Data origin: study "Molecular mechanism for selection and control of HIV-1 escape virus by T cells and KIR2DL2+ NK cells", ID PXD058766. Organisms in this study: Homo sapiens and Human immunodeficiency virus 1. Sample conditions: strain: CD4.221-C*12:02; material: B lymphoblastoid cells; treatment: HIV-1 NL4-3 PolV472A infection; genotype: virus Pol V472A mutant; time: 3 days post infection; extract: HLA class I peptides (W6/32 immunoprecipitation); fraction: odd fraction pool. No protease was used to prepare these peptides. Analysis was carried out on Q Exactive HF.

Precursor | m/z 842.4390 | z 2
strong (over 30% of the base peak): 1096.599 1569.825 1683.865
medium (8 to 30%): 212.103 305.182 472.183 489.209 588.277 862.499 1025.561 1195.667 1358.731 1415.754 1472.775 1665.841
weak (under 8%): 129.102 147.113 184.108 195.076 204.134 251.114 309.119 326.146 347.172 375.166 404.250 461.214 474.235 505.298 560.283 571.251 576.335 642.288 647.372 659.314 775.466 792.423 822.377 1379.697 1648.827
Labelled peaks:
mz,ion
147.113,y1
204.134,y2
305.182,y3
404.250,y4
505.298,y5
576.335,y6
647.372,y7
775.466,y8
862.499,y9
1025.561,y10
1096.599,y11
1195.667,y12
1358.731,y13
1415.754,y14
1472.775,y15
1569.825,y16
212.103,b2
326.146,b4
489.209,b5
588.277,b6
659.314,b7
822.377,b8
1379.697,b14
129.102,y1-H2O
195.076,b2-NH3
251.114,b3-H2O
309.119,b4-NH3
472.183,b5-NH3
571.251,b6-NH3
642.288,b7-NH3
184.108,a2
461.214,a5
560.283,a6
1683.865,precursor
375.166,int PGGY
474.235,int PGGYV
Top candidate: NPGGYVAYSKAATVTGK, 0.99
PTMs: none
Precursor error: +0.4 ppm
Intensity explained: 95%
Cleavages seen: 16 of 16
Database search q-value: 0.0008
Protein: Transferrin receptor protein 1 (TFRC, P02786)
Protein positions: 215-231
Species: Homo sapiens